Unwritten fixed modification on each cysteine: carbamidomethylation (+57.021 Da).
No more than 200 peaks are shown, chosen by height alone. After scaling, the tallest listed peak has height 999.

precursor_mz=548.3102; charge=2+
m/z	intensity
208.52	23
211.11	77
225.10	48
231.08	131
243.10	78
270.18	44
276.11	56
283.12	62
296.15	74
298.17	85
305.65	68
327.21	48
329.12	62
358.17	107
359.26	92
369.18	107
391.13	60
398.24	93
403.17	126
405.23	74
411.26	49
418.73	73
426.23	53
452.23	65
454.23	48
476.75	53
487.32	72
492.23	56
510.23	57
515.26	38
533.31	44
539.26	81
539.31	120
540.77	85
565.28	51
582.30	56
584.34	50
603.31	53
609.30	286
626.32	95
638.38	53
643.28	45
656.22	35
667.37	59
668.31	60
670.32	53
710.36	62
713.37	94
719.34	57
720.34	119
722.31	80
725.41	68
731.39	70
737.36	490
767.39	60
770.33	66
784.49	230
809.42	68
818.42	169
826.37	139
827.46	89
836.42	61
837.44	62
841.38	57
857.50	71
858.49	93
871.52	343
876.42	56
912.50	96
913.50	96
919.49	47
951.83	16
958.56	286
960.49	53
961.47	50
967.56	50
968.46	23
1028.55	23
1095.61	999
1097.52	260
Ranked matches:
1) HSSPTVQVLK, 99%
Modified residues: none
Mass error: -2.3 ppm
Explained intensity: 49%
From protein: Leucine rich repeat containing 37 (Lrrc37, A2A9H6)
Protein positions: 2676-2685
Neutral mass: 1094.606 Da
Order taken from the database: P4-T5, L9-K10
Peaks accounted for:
ion	m/z
b2	225.10
b6-H2O 2+	296.15
int PTV	298.17
y3	359.26
b7 2+	369.18
int PTVQ	426.23
y4	487.32
b5-H2O	492.23
b5	510.23
prec-H2O 2+	539.31
b6	609.30
int PTVQVL	638.38
b7-H2O	719.34
b7-NH3	720.34
b7	737.36
y7	784.49
b8-H2O	818.42
b8	836.42
y8	871.52
y9	958.56
prec	1095.61

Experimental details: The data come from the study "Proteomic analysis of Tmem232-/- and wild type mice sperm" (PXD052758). The sample comes from Mus musculus. The protein sample was treated with trypsin for digestion. Spectra from timsTOF Pro. Fragments with a clear isotope pattern were recalculated as singly charged ions.